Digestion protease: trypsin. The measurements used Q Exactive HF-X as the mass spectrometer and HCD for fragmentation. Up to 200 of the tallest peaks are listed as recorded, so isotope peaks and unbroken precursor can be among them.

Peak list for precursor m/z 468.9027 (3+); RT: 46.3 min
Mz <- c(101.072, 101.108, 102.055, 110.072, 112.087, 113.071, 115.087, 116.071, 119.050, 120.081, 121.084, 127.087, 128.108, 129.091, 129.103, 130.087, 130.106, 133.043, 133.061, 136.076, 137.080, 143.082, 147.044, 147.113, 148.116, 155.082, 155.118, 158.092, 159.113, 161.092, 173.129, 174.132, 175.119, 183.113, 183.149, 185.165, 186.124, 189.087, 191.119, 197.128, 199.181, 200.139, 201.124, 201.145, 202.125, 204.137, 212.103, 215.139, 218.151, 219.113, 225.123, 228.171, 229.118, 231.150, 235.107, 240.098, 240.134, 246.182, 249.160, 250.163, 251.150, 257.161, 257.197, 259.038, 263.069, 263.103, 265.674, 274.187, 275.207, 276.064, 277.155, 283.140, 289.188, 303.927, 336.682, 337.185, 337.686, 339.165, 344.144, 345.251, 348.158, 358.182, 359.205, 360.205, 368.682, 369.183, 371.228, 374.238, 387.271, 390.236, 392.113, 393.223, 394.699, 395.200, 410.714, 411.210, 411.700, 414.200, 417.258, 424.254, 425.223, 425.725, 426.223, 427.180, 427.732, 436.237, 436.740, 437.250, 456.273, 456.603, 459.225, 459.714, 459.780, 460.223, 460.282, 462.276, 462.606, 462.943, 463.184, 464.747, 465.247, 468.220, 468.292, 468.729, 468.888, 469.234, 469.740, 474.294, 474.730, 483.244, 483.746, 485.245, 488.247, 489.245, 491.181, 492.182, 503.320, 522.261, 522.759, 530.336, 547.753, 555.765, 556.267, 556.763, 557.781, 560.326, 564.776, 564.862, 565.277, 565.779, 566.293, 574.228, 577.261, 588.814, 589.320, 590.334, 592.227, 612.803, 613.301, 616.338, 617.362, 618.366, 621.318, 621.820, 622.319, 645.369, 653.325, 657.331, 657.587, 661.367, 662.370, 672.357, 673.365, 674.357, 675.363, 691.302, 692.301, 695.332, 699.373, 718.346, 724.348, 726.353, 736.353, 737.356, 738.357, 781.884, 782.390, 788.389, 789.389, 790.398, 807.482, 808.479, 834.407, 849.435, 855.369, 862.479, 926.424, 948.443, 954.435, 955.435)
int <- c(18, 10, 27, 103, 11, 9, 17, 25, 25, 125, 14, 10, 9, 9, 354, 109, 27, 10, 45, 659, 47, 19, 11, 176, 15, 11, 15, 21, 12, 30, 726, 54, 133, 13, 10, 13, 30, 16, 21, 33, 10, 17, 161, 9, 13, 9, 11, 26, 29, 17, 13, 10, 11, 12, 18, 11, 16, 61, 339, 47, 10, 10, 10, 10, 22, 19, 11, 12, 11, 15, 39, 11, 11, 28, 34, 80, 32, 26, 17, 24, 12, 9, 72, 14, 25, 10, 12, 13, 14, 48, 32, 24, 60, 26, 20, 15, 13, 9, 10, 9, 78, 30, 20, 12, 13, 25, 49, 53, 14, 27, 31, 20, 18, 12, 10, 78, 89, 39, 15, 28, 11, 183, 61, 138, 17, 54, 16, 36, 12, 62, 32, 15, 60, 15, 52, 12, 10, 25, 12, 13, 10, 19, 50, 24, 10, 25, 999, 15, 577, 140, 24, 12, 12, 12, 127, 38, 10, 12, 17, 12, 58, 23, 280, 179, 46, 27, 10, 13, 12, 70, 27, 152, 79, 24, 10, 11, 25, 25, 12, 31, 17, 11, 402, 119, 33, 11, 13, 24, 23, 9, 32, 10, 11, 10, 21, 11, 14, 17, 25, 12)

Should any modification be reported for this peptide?
None.

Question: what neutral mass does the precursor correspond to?
1403.686 Da, from (m/z − 1.00728) × 3.

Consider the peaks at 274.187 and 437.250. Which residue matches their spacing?
Observed difference: 163.063. Matching residue: tyrosine (Y). Residue mass: 163.063.

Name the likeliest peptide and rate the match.
YIYNREEYVR
Assignment confidence: confident, 99%

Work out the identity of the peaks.
  102.055 immonium E
  112.087 immonium R-NH3
  136.076 immonium Y
  137.080 immonium Y 13C
  158.092 y1-NH3
  175.119 y1
  249.160 a2
  250.163 a2 13C
  257.161 y2-NH3
  274.187 y2
  277.155 b2
  339.165 y5-H2O++
  437.250 y3
  474.730 y7-NH3++
  483.244 y7++
  483.746 y7++ 13C
  555.765 y8-H2O++
  556.267 y8-NH3++
  564.776 y8++
  565.277 y8++ 13C
  565.779 y8++ 13C2
  566.293 y4
  612.803 y9-NH3++
  613.301 y9-NH3++ 13C
  621.318 y9++
  621.820 y9++ 13C
  622.319 y9++ 13C2
  695.332 y5
  834.407 y6-NH3

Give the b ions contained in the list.
b2.

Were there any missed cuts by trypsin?
It contains 1, located after R5.